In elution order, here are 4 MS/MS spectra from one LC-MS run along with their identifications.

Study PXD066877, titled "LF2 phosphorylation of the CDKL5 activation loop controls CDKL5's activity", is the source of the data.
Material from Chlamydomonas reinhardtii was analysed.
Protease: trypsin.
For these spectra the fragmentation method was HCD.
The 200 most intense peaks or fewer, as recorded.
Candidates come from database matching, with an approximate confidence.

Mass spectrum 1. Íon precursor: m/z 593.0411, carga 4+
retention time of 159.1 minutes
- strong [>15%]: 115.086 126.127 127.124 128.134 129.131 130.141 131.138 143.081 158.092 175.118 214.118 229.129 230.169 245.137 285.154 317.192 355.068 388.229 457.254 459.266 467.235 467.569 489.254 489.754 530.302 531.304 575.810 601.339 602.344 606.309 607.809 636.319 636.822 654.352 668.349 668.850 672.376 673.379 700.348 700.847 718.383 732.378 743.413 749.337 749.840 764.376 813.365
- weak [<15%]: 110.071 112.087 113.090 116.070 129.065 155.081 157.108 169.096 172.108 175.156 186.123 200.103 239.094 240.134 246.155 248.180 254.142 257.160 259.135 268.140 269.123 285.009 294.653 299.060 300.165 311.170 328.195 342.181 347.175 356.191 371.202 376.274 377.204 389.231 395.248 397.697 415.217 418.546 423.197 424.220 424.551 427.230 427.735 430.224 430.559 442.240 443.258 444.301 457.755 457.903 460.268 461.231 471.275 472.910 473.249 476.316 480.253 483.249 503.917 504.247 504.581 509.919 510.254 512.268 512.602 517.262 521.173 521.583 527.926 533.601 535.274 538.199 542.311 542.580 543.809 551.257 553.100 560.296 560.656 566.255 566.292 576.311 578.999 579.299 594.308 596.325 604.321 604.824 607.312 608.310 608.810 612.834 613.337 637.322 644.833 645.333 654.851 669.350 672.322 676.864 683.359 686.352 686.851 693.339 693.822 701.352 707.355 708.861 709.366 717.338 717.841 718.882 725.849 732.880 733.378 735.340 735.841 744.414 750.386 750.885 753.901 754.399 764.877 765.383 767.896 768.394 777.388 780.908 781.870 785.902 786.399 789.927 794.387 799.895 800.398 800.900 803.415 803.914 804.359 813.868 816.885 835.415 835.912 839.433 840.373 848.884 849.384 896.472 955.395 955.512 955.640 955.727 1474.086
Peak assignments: 112.087 -> imm(R-NH3); 113.090 -> imm(R-NH3) isotope; 115.086 -> int AA-CO; 126.127 -> reporter ion; 127.124 -> reporter ion; 128.134 -> reporter ion; 129.131 -> reporter ion; 130.141 -> reporter ion; 131.138 -> reporter ion; 143.081 -> int AA; 155.081 -> int PG; 157.108 -> y1-H2O; 158.092 -> y1-NH3; 172.108 -> int QA-CO; 175.118 -> y1; 200.103 -> int QA; 214.118 -> int AAA; 229.129 -> y2-NH3; 230.169 -> intact tag; 246.155 -> y2; 285.154 -> int AAAA; 300.165 -> y3-NH3; 317.192 -> y3; 371.202 -> y4-NH3; 377.204 -> b1; 388.229 -> y4; 389.231 -> y4 isotope; 442.240 -> y5-NH3; 459.266 -> y5; 460.268 -> y5 isotope; 471.275 -> b3-CH4SO; 480.253 -> b7-H2O++; 489.254 -> b7++; 489.754 -> b7++ isotope; 517.262 -> b3-H2O; 521.173 -> int PGT[Phospho]GQ; 530.302 -> y6; 531.304 -> y6 isotope; 535.274 -> b3; 542.311 -> b4-CH4SO; 566.292 -> b9++; 601.339 -> y7; 602.344 -> y7 isotope; 606.309 -> b4; 607.312 -> b4 isotope; 607.809 -> b10-H3PO4++; 608.310 -> b10-H3PO4++ isotope; 608.810 -> b10-H3PO4++ 2nd isotope; 636.319 -> b11-H3PO4++; 636.822 -> b11-H3PO4++ isotope; 637.322 -> b11-H3PO4++ 2nd isotope; 672.376 -> y8; 673.379 -> y8 isotope; 693.339 -> b5; 700.348 -> b12-H3PO4++; 700.847 -> b12-H3PO4++ isotope; 701.352 -> b12-H3PO4++ 2nd isotope; 743.413 -> y9; 744.414 -> y9 isotope; 749.337 -> b12++; 749.840 -> b12++ isotope; 764.376 -> b13-H3PO4++; 764.877 -> b13-H3PO4++ isotope; 765.383 -> b13-H3PO4++ 2nd isotope; 799.895 -> b14-H3PO4++; 800.398 -> b14-H3PO4++ isotope; 800.900 -> b14-H3PO4++ 2nd isotope; 813.365 -> b13++; 813.868 -> b13++ isotope; 835.415 -> b15-H3PO4++; 835.912 -> b15-H3PO4++ isotope; 840.373 -> b14-NH3++; 848.884 -> b14++; 849.384 -> b14++ isotope
Best match: [TMT6plex]-M[Oxidation]GTASQRPGT[Phospho]GQQAAAAAAAAR via the M+1 peak - 0.99
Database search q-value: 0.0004; Taxon: Chlamydomonas reinhardtii

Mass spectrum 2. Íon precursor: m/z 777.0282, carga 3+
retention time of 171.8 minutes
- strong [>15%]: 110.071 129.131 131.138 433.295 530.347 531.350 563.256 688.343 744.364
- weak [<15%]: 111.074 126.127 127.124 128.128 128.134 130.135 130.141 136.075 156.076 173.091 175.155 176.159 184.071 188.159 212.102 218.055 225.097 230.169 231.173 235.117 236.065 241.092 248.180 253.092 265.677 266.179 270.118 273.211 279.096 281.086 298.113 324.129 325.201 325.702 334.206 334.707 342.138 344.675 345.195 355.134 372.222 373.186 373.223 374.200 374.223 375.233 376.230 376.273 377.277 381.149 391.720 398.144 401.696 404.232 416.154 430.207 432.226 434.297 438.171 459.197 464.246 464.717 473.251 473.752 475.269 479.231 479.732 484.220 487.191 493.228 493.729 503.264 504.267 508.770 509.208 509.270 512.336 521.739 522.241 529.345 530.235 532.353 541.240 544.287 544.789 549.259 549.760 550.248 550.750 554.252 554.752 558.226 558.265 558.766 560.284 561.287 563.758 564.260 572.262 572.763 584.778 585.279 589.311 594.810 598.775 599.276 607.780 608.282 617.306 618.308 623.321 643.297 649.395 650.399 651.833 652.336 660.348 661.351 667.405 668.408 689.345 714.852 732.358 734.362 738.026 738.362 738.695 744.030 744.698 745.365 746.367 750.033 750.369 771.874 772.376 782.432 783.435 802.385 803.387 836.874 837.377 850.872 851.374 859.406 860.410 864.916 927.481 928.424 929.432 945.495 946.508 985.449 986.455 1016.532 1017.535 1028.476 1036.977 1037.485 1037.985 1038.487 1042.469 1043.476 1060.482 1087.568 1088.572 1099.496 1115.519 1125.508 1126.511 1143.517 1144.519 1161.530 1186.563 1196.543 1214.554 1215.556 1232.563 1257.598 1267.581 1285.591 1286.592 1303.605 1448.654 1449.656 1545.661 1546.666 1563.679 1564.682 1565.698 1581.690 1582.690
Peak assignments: 110.071 -> imm(H); 111.074 -> imm(H) isotope; 126.127 -> reporter ion; 127.124 -> reporter ion; 128.128 -> reporter ion; 128.134 -> reporter ion; 129.131 -> reporter ion; 130.135 -> reporter ion; 130.141 -> reporter ion; 131.138 -> reporter ion; 136.075 -> imm(Y); 173.091 -> int TA; 225.097 -> int DH-CO; 230.169 -> intact tag; 231.173 -> intact tag isotope; 235.117 -> int HP; 253.092 -> int DH; 265.677 -> y3++; 266.179 -> y3++ isotope; 279.096 -> int YD; 334.206 -> y4++; 334.707 -> y4++ isotope; 345.195 -> b1; 376.273 -> y1; 377.277 -> y1 isotope; 391.720 -> y5++; 404.232 -> a2; 416.154 -> int YDH; 432.226 -> b2; 433.295 -> y2; 434.297 -> y2 isotope; 464.246 -> y6-H2O++; 473.251 -> y6++; 473.752 -> y6++ isotope; 475.269 -> a3; 487.191 -> int AYDH; 503.264 -> b3; 504.267 -> b3 isotope; 508.770 -> y7++; 509.270 -> y7++ isotope; 512.336 -> y3-H2O; 530.347 -> y3; 531.350 -> y3 isotope; 532.353 -> y3 2nd isotope; 544.287 -> y8++; 544.789 -> y8++ isotope; 560.284 -> b4; 561.287 -> b4 isotope; 589.311 -> a5; 594.810 -> y9++; 617.306 -> b5; 618.308 -> b5 isotope; 623.321 -> y10++; 649.395 -> y4-H2O; 650.399 -> y4-H2O isotope; 651.833 -> y11++; 652.336 -> y11++ isotope; 660.348 -> a6; 661.351 -> a6 isotope; 667.405 -> y4; 668.408 -> y4 isotope; 688.343 -> b6; 689.345 -> b6 isotope; 714.852 -> y13-H3PO4++; 744.030 -> parent-H3PO4+++; 744.364 -> parent-H3PO4+++ isotope; 744.698 -> parent-H3PO4+++ 2nd isotope; 771.874 -> y15-H3PO4++; 772.376 -> y15-H3PO4++ isotope; 782.432 -> y5; 783.435 -> y5 isotope; 802.385 -> b8; 803.387 -> b8 isotope; 850.872 -> b18-H3PO4++; 851.374 -> b18-H3PO4++ isotope; 859.406 -> b9; 860.410 -> b9 isotope; 927.481 -> y6-H2O; 928.424 -> b10-H3PO4; 929.432 -> b10-H3PO4 isotope; 945.495 -> y6; 985.449 -> b11-H3PO4; 986.455 -> b11-H3PO4 isotope; 1016.532 -> y7; 1017.535 -> y7 isotope; 1042.469 -> b12-H3PO4; 1043.476 -> b12-H3PO4 isotope; 1087.568 -> y8; 1088.572 -> y8 isotope; 1143.517 -> b13-H3PO4; 1144.519 -> b13-H3PO4 isotope; 1214.554 -> b14-H3PO4; 1215.556 -> b14-H3PO4 isotope; 1285.591 -> b15-H3PO4; 1286.592 -> b15-H3PO4 isotope; 1448.654 -> b16-H3PO4; 1449.656 -> b16-H3PO4 isotope; 1563.679 -> b17-H3PO4; 1564.682 -> b17-H3PO4 isotope; 1565.698 -> b17-H3PO4 2nd isotope
Best match: [TMT6plex]-DSAGGAGGGS[Phospho]GGTAAYDHPGK[TMT6plex] via the M+1 peak - 0.99
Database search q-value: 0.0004; Taxon: Chlamydomonas reinhardtii

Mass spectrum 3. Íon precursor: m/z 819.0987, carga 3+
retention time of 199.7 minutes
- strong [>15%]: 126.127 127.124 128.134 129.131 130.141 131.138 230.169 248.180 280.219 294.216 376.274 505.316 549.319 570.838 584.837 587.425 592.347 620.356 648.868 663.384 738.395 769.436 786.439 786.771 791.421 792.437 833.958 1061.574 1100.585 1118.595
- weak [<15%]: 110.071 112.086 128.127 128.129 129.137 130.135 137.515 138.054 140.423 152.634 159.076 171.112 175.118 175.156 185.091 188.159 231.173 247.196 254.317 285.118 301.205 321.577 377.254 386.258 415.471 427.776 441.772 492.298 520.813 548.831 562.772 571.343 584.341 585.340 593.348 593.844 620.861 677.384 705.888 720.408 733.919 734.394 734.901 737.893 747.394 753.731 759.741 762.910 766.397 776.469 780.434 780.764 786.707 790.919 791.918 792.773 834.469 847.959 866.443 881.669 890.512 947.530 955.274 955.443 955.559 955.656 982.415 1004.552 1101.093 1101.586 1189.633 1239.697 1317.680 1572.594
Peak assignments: 126.127 -> reporter ion; 127.124 -> reporter ion; 128.127 -> reporter ion; 128.129 -> reporter ion; 128.134 -> reporter ion; 129.131 -> reporter ion; 129.137 -> reporter ion; 130.135 -> reporter ion; 130.141 -> reporter ion; 131.138 -> reporter ion; 159.076 -> int TG; 171.112 -> int GL; 230.169 -> intact tag; 231.173 -> intact tag isotope; 294.216 -> b1++; 376.274 -> y1; 377.254 -> b3-H3PO4++; 441.772 -> b4-H3PO4++; 492.298 -> b5-H3PO4++; 505.316 -> y2; 520.813 -> b6-H3PO4++; 549.319 -> b7-H3PO4++; 584.837 -> b8-H3PO4++; 585.340 -> b8-H3PO4++ isotope; 587.425 -> b1; 592.347 -> y3; 593.348 -> y3 isotope; 620.356 -> b9-H3PO4++; 620.861 -> b9-H3PO4++ isotope; 648.868 -> b10-H3PO4++; 663.384 -> y4; 705.888 -> b12-H3PO4++; 734.394 -> b13-H3PO4++; 734.901 -> b13-H3PO4++ isotope; 762.910 -> b14-H3PO4++; 776.469 -> y5; 786.439 -> parent-H3PO4+++; 786.771 -> parent-H3PO4+++ isotope; 791.421 -> b15-H3PO4++; 791.918 -> b15-H3PO4++ isotope; 847.959 -> b16-H3PO4++; 890.512 -> y7; 947.530 -> y8; 1004.552 -> y9; 1061.574 -> y10; 1100.585 -> y11-H2O; 1101.586 -> y11-H2O isotope; 1118.595 -> y11; 1189.633 -> y12; 1239.697 -> b9-H3PO4; 1317.680 -> y14
Best match: [TMT6plex]-K[TMT6plex]PS[Phospho]Q[Deamidated]TGGAAGGGGGGLASEK[TMT6plex] - 0.90
Taxon: Chlamydomonas reinhardtii

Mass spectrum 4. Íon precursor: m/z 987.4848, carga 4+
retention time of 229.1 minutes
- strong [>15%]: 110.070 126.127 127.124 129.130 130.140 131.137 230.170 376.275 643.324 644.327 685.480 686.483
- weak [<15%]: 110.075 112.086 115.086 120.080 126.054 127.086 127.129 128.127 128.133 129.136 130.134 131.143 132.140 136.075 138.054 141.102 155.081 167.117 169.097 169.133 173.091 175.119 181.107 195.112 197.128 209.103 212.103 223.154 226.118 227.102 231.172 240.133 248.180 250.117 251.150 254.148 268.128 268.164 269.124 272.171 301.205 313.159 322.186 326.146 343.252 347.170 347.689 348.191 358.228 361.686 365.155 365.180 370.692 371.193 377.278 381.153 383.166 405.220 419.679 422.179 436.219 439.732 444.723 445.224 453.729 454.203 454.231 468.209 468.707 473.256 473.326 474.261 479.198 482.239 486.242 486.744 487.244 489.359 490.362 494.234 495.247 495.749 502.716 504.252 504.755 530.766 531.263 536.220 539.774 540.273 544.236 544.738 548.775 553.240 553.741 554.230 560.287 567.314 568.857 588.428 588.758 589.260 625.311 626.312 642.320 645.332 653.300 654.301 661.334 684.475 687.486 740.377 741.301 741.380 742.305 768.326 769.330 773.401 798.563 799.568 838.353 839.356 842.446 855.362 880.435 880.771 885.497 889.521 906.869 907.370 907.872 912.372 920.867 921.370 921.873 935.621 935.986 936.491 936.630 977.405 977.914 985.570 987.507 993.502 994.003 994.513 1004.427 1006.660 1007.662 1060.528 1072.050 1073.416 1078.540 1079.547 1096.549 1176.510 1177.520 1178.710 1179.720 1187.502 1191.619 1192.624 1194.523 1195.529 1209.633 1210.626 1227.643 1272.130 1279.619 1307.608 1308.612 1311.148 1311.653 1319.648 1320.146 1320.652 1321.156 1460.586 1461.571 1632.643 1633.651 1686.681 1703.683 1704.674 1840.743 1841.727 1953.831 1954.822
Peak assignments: 110.070 -> imm(H); 126.127 -> reporter ion; 127.086 -> int PG-CO; 127.124 -> reporter ion; 127.129 -> reporter ion; 128.127 -> reporter ion; 128.133 -> reporter ion; 129.130 -> reporter ion; 129.136 -> reporter ion; 130.134 -> reporter ion; 130.140 -> reporter ion; 131.137 -> reporter ion; 131.143 -> reporter ion; 132.140 -> reporter ion isotope; 155.081 -> int PG; 167.117 -> int PP-CO; 169.133 -> int PV-CO; 173.091 -> int TA; 181.107 -> int AH-CO; 195.112 -> int PP; 197.128 -> int PV; 209.103 -> int AH; 212.103 -> int PGG; 223.154 -> int HI-CO; 230.170 -> intact tag; 231.172 -> intact tag isotope; 251.150 -> int HI; 268.164 -> int LPG; 269.124 -> int PGGG; 322.186 -> int AHI; 326.146 -> int PGGGG; 358.228 -> b2; 376.275 -> y1; 377.278 -> y1 isotope; 381.153 -> int GDAH; 383.166 -> int PGGGGG; 454.231 -> int PPSTA; 473.256 -> b3; 474.261 -> b3 isotope; 489.359 -> y2; 490.362 -> y2 isotope; 560.287 -> b4; 567.314 -> int PPSTAL; 588.428 -> y3; 643.324 -> b5-H3PO4; 644.327 -> b5-H3PO4 isotope; 645.332 -> b5-H3PO4 2nd isotope; 685.480 -> y4; 686.483 -> y4 isotope; 687.486 -> y4 2nd isotope; 740.377 -> b6-H3PO4; 741.301 -> b5; 741.380 -> b6-H3PO4 isotope; 742.305 -> b5 isotope; 798.563 -> y5; 799.568 -> y5 isotope; 838.353 -> b6; 839.356 -> b6 isotope; 935.621 -> y6; 935.986 -> y17++; 936.491 -> y17++ isotope; 936.630 -> y6 isotope; 993.502 -> y18++; 994.003 -> y18++ isotope; 994.513 -> y18++ 2nd isotope; 1004.427 -> b8-H2O; 1006.660 -> y7; 1007.662 -> y7 isotope; 1096.549 -> b10-H3PO4; 1176.510 -> b10-H2O; 1177.520 -> b10-H2O isotope; 1178.710 -> y9; 1179.720 -> y9 isotope; 1194.523 -> b10; 1195.529 -> b10 isotope; 1209.633 -> b11-H3PO4; 1279.619 -> a11; 1307.608 -> b11; 1308.612 -> b11 isotope; 1319.648 -> y28++; 1320.146 -> y28++ isotope; 1320.652 -> y28++ 2nd isotope; 1321.156 -> y28++ 3rd isotope
Best match: [TMT6plex]-GADST[Phospho]PPSTALPGGGGGGGGVDSTSGSSADGDAHIPVIK[TMT6plex] via the M+2 peak - 0.85
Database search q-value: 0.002